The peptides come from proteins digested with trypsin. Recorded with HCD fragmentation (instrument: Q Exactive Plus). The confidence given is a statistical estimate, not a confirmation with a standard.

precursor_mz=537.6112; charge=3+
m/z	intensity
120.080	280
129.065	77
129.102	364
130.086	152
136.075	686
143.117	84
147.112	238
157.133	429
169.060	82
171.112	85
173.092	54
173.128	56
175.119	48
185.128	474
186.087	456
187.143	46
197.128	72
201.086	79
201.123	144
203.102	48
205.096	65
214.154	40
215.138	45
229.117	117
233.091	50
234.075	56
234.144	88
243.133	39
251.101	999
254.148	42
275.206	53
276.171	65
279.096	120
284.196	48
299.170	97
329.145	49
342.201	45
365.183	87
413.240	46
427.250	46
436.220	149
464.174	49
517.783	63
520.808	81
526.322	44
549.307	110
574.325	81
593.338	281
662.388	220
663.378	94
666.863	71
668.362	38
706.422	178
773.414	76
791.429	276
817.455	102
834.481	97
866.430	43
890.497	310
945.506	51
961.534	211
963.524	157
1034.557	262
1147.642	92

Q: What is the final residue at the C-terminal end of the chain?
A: K, lysine.

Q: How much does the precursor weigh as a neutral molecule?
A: The expression (m/z − 1.00728) × 3 evaluates to 1609.812 Da.

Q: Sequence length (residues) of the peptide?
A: Number of residues: 14.

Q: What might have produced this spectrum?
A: DYGQIAEQLGNFKK
Confidence: firm
Other possibilities: none close

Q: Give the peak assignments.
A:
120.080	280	imm F
129.065	77	n/a
129.102	364	y1-H2O
130.086	152	y1-NH3
136.075	686	imm Y
143.117	84	internal LG-CO
147.112	238	y1
157.133	429	internal IA-CO
169.060	82	n/a
171.112	85	internal LG
173.092	54	internal AE-CO
173.128	56	n/a
175.119	48	n/a
185.128	474	internal IA
186.087	456	internal GQ
187.143	46	n/a
197.128	72	n/a
201.086	79	internal AE
201.123	144	n/a
203.102	48	n/a
205.096	65	n/a
214.154	40	n/a
215.138	45	n/a
229.117	117	n/a
233.091	50	n/a
234.075	56	n/a
234.144	88	n/a
243.133	39	n/a
251.101	999	a2
254.148	42	n/a
275.206	53	y2
276.171	65	internal FK
279.096	120	b2
284.196	48	n/a
299.170	97	internal GQI
329.145	49	internal AEQ
342.201	45	n/a
365.183	87	n/a
413.240	46	n/a
427.250	46	n/a
436.220	149	n/a
464.174	49	b4
517.783	63	y9(2+)
520.808	81	n/a
526.322	44	n/a
549.307	110	n/a
574.325	81	y10(2+)
593.338	281	y5
662.388	220	n/a
663.378	94	n/a
666.863	71	y12(2+)
668.362	38	n/a
706.422	178	y6
773.414	76	n/a
791.429	276	n/a
817.455	102	y7-NH3
834.481	97	y7
866.430	43	n/a
890.497	310	n/a
945.506	51	y8-H2O
961.534	211	n/a
963.524	157	y8
1034.557	262	y9
1147.642	92	y10

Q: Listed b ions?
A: b2 and b4.

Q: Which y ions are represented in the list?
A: y1, y2, y5, y6, y7, y8, y9, y10 and y12.